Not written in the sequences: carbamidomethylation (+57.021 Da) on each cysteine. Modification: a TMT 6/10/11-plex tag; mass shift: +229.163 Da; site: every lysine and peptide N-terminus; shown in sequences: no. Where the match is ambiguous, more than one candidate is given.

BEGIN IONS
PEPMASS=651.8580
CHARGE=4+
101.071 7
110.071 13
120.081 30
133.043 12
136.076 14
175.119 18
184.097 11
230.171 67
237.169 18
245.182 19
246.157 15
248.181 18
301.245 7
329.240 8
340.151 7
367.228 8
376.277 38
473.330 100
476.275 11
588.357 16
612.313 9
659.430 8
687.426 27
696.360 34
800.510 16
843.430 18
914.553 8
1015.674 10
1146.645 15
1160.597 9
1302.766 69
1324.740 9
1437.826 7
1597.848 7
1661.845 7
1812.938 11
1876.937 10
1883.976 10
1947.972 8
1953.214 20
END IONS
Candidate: VM[+15.9949]YGFCSVKDSQAALPK - very high
PTMs: oxidation on M2 | Elemental formula: C108[13C]12H193N24[15N]3O32S2 | Precursor mass error: -1.2 ppm | Share of listed intensity explained: 56% | Cleavages seen: 9 of 16 | Protein match: Drebrin (DBN1, Q16643) | Protein's organism: Homo sapiens | Residues whose order the peaks leave open: Y3-G4, C6-D10, S11-Q12, A14-L15
Ion assignments: 473.330 y2, 230.171 tag ion, 376.277 y1, 696.360 b4, 120.081 imm F, 843.430 b5, 237.169 y2^2, 136.076 imm Y, 133.043 imm C(cam), 476.275 b2, 1812.938 b12-CH4SO, 1876.937 b12, 1883.976 b13-CH4SO, 1947.972 b13, 329.240 b1, 1597.848 b10-CH4SO, 1661.845 b10, 301.245 a1, 101.071 imm Q

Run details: Organism(s): Homo sapiens. Protein cleavage by trypsin. Instrument: Q Exactive HF-X. Fragment m/z values are singly charged equivalents where a charge could be assigned, and as recorded otherwise.